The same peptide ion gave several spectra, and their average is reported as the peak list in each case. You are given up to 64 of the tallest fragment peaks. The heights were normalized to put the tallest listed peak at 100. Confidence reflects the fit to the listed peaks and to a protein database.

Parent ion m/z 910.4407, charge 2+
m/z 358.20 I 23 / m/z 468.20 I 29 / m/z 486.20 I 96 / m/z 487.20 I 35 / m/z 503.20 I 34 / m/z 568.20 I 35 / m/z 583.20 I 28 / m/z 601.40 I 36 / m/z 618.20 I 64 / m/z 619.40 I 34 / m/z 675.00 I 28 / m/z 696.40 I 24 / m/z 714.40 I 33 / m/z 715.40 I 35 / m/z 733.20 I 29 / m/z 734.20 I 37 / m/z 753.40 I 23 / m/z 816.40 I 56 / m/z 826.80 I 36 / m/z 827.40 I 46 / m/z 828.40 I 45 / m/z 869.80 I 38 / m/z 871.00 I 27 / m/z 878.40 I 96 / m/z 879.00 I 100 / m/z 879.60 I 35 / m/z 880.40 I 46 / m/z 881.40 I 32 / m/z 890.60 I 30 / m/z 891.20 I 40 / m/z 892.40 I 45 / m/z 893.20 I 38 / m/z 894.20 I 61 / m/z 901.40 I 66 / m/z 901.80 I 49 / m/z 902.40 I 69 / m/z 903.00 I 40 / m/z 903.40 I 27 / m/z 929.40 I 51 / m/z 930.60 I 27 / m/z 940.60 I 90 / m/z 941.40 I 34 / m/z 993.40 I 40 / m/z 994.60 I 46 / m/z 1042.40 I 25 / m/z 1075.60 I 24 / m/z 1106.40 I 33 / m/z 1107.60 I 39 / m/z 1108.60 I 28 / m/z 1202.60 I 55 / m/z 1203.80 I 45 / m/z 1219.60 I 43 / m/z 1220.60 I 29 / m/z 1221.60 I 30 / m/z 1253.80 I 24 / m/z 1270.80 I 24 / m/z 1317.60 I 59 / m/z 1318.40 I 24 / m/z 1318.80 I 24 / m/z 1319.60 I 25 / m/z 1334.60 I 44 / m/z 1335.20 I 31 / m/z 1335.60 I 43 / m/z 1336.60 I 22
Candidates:
1. KLEDDILIM[Oxidation]DDQNNK: 0.99
Chemical formula: C75H126N20O30S
Theoretical neutral mass: 1818.8669 Da
Intensity explained: 40%
Fragment ions:
b4	486.20
b8	940.60
parent-H2O++	901.40
y5	618.20
b11	1317.60
b10	1202.60
b7	827.40
y7	880.40
y11	1334.60
y10	1219.60
y8	993.40
b4 isotope	487.20
y4	503.20
b8 isotope	941.40
y9	1106.40
b6	714.40
y7 isotope	881.40
y10 isotope	1220.60
y6	733.20
b4-H2O	468.20
b5-H2O	583.20
b11 isotope	1318.40
b6-H2O	696.40
y3-NH3	358.20

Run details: Taxon: Danio rerio. Fragmentation by CID. MS2 resolution: low (0.5 m/z tolerance).